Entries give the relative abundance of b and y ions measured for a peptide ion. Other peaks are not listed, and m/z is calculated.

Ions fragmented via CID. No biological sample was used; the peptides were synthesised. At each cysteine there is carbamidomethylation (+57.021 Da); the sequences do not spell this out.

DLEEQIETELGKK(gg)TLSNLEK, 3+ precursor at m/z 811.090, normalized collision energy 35
229.118 3 b2+
276.155 2 y2+
295.661 2 y5++
358.161 12 b3+
389.239 5 y3+
402.727 2 y7++
487.203 16 b4+
503.282 10 y4+
523.796 11 y8++
587.843 10 y9++
590.314 27 y5+
615.262 16 b5+
616.354 41 y10++
672.896 36 y11++
693.343 6 b12++
703.398 21 y6+
728.346 89 b6+
737.417 29 y12++
787.941 62 y13++
804.446 10 y7+
814.412 1 b13++
852.462 77 y14++
857.389 10 b7+
864.936 7 b14++
909.004 92 y15++
921.478 17 b15++
958.436 13 b8+
964.994 25 b16++
973.034 98 y16++
1022.016 10 b17++
1037.555 100 y17++
1046.584 19 y8+
1078.558 10 b18++
1087.479 9 b9+
1102.076 92 y18++
1143.079 15 b19++
1158.618 4 y19++
1174.679 3 y9+
1200.563 10 b10+
1231.700 3 y10+
1257.584 3 b11+
1344.785 3 y11+
1385.679 1 b12+
1473.827 5 y12+

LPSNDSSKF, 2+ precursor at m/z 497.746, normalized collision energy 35
166.086 6 y1+
211.144 8 b2+
294.181 2 y2+
298.176 1 b3+
381.213 2 y3+
392.677 3 y7++
412.219 2 b4+
415.206 9 b8++
441.204 100 y8++
468.245 9 y4+
527.246 8 b5+
583.272 3 y5+
614.278 2 b6+
697.315 3 y6+
701.310 5 b7+
784.347 22 y7+
829.405 13 b8+
881.400 13 y8+

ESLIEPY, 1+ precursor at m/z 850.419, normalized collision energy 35
279.134 9 y2+
330.166 2 b3+
408.177 8 y3+
443.250 6 b4+
521.261 3 y4+
572.293 100 b5+
634.345 3 y5+
669.345 5 b6+

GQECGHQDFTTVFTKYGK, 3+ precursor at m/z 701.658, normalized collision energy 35
298.674 1 y5++
315.130 7 b3+
367.198 13 y3+
372.208 12 y6++
399.153 2 b7++
421.742 9 y7++
456.667 4 b8++
472.266 5 y8++
475.161 2 b4+
495.293 7 y4+
522.790 13 y9++
530.201 9 b9++
532.182 4 b5+
580.725 8 b10++
596.340 53 y5+
631.249 15 b11++
653.838 5 y11++
669.241 9 b6+
680.783 28 b12++
717.867 3 y12++
743.409 100 y6+
754.317 4 b13++
786.396 11 y13++
797.299 3 b7+
804.841 5 b14++
814.907 25 y14++
842.477 29 y7+
868.888 3 b15++
894.922 54 y15++
912.326 16 b8+
943.525 29 y8+
950.420 42 b16++
959.444 76 y16++
978.931 8 b17++
1023.473 1 y17++
1044.572 9 y9+
1059.395 10 b9+
1160.443 9 b10+
1191.641 3 y10+
1261.490 3 b11+
1306.668 1 y11+
1360.559 5 b12+

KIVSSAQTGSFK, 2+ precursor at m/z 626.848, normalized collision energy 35
242.186 7 b2+
294.181 3 y2+
341.255 8 b3+
381.213 2 y3+
428.287 2 b4+
438.235 4 y4+
480.261 2 b10++
515.319 4 b5+
539.282 9 y5+
553.796 3 b11++
562.801 2 y11++
586.356 5 b6+
667.341 7 y6+
714.414 4 b7+
738.378 13 y7+
815.462 3 b8+
825.410 18 y8+
872.484 2 b9+
912.442 66 y9+
959.516 4 b10+
1011.511 100 y10+
1106.584 7 b11+
1124.595 44 y11+

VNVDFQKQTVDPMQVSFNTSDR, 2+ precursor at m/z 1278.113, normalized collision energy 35
428.214 3 b4+
478.226 4 y4+
575.282 10 b5+
592.269 9 y5+
637.822 2 b11++
686.349 8 b12++
703.341 25 b6+
739.337 14 y6+
748.346 2 y13++
798.870 3 y14++
826.369 53 y7+
831.436 13 b7+
865.433 3 b15++
908.949 2 b16++
925.437 30 y8+
926.947 19 y16++
959.495 37 b8+
982.483 14 b17++
990.976 3 y17++
1039.504 3 b18++
1053.496 25 y9+
1060.542 22 b9+
1064.510 34 y18++
1090.028 10 b19++
1122.024 15 y19++
1133.544 2 b20++
1159.611 57 b10+
1171.558 7 y20++
1184.536 11 y10+
1191.057 2 b21++
1228.579 5 y21++
1281.589 58 y11+
1371.690 3 b12+
1396.616 100 y12+
1495.685 21 y13+
1502.731 6 b13+
1596.732 42 y14+
1630.789 7 b14+
1724.791 17 y15+
1729.858 15 b15+
1816.890 2 b16+
1852.886 13 y16+
1963.958 4 b17+

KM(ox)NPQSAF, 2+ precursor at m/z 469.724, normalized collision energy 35
166.086 51 y1+
237.123 18 y2+
276.138 11 b2+
308.150 2 b5++
324.155 20 y3+
351.666 7 b6++
387.184 73 b7++
390.181 26 b3+
452.214 17 y4+
487.233 2 b4+
549.267 32 y5+
615.292 39 b5+
663.310 12 y6+
702.324 27 b6+
773.361 100 b7+

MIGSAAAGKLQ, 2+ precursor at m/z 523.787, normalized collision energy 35
245.132 32 b2+
258.661 2 y5++
260.160 7 y2+
302.153 6 b3+
388.255 7 y3+
389.185 13 b4+
394.210 5 b9++
401.725 4 y9++
445.277 50 y4+
450.752 24 b10++
458.267 21 y10++
460.222 27 b5+
516.314 36 y5+
531.260 10 b6+
587.351 55 y6+
602.297 42 b7+
658.388 25 y7+
659.318 13 b8+
745.420 8 y8+
787.413 31 b9+
802.442 100 y9+
900.497 67 b10+
915.526 5 y10+

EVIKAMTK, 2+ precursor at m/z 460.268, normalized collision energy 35
147.113 11 y1+
225.623 11 y4++
229.118 11 b2+
346.212 11 y6++
379.201 6 y3+
387.215 6 b7++
395.746 17 y7++
450.238 100 y4+
578.333 17 y5+
691.417 28 y6+
773.423 17 b7+
790.486 6 y7+

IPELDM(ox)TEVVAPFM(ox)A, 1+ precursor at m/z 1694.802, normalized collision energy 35
552.249 5 y5+
651.317 1 y6+
715.333 1 b6+
750.385 3 y7+
945.423 7 b8+
980.476 6 y9+
1044.492 30 b9+
1127.511 2 y10+
1143.560 74 b10+
1214.597 100 b11+
1458.719 6 b13+
1484.665 2 y13+
1581.718 1 y14+
1605.754 18 b14+

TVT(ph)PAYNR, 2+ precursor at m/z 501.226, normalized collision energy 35
175.119 2 y1+
201.123 11 b2+
262.135 1 y4++
289.162 2 y2+
382.137 20 b3+
401.168 4 y6++
450.702 2 y7++
452.225 100 y3+
479.190 4 b4+
523.262 2 y4+
550.227 1 b5+
620.315 32 y5+
801.329 24 y6+

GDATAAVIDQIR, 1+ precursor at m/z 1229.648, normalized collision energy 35
416.178 13 b5+
531.289 1 y4+
814.394 3 b9+
885.515 2 y8+
942.453 1 b10+
986.563 1 y9+
1057.600 100 y10+

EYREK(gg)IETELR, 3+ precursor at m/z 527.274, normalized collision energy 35
175.119 4 y1+
288.203 24 y2+
289.632 3 b4++
324.172 3 y5++
380.714 6 y6++
410.701 7 b5++
417.246 12 y3+
449.214 22 b3+
467.243 23 b6++
501.783 18 y7++
518.293 58 y4+
578.257 6 b4+
582.288 3 b8++
644.354 14 y9++
647.336 100 y5+
703.352 1 b10++
725.886 2 y10++
760.420 19 y6+
820.395 2 b5+